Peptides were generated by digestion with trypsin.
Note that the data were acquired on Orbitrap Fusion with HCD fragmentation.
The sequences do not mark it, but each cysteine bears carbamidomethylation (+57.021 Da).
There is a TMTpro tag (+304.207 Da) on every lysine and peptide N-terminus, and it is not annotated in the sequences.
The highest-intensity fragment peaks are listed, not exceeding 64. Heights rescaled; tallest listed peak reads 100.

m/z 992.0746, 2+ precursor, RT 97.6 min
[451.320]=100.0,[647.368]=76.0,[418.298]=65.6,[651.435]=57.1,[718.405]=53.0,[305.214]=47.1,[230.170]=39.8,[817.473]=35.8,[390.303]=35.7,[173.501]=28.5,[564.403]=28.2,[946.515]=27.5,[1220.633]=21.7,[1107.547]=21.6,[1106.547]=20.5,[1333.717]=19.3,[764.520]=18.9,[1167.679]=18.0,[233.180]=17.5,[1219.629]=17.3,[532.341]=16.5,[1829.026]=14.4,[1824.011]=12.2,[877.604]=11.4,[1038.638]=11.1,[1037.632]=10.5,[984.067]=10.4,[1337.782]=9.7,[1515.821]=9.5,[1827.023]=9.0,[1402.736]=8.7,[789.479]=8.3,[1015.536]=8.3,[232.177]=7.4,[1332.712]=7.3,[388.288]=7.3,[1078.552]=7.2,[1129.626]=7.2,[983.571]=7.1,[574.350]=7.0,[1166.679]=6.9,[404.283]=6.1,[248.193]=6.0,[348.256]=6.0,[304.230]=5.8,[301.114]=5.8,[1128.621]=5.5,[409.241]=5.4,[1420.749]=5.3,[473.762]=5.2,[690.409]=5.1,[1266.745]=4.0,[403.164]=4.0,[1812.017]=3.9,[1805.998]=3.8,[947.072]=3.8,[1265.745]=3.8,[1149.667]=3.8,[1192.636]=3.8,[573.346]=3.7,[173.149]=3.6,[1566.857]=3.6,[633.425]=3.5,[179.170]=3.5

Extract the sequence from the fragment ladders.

Precursor m/z 992.0746 at 2+ works out to 1982.135 Da neutral mass.

Here is the y series, read from the C-terminus and starting from water plus a proton (19.018):
y1 451.320: +432.302 = K(+304.21)
y2 564.403: +113.083 = L/I
y3 651.435: +87.032 = S
y4 764.520: +113.085 = L/I
y5 877.604: +113.084 = L/I
y6 1037.632: +160.028 = C(+57.02)
y7 1166.679: +129.047 = E
y8 1265.745: +99.066 = V
What remains between the final y ion and the whole peptide (MH+)? 717.40 = a gap of unknown composition

In the b series, reading runs from the N-terminus and begins at a proton (1.007):
b1 418.298: +417.291 = L/I with the terminal +304.21
b2 532.341: +114.043 = N
b3 647.368: +115.027 = D
b4 718.405: +71.037 = A
b5 817.473: +99.068 = V
b6 946.515: +129.042 = E
b7 1106.547: +160.032 = C(+57.02)
b8 1219.629: +113.082 = L/I
b9 1332.712: +113.083 = L/I
Interval from the last b ion to the full peptide (MH+ less H2O): 632.42 = a gap of unknown composition

Peptide matched to the spectrum: INDAVECLLSLK, computed mass 1982.137 Da. The steps do not tell L from I, so the letters chosen there are not shown by the ladders.

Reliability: 0.99
Ion assignments: 301.114 internal NDA; 305.214 intact tag; 390.303 a1; 403.164 internal ECL; 418.298 b1; 451.320 y1; 532.341 b2; 564.403 y2; 633.425 y3-H2O; 647.368 b3; 651.435 y3; 690.409 a4; 718.405 b4; 764.520 y4; 789.479 a5; 817.473 b5; 877.604 y5; 946.515 b6; 983.571 precursor-NH3++; 984.067 precursor-NH3++ iso1; 1037.632 y6; 1038.638 y6 iso1; 1078.552 a7; 1106.547 b7; 1107.547 b7 iso1; 1166.679 y7; 1219.629 b8; 1220.633 b8 iso1; 1265.745 y8; 1266.745 y8 iso1; 1332.712 b9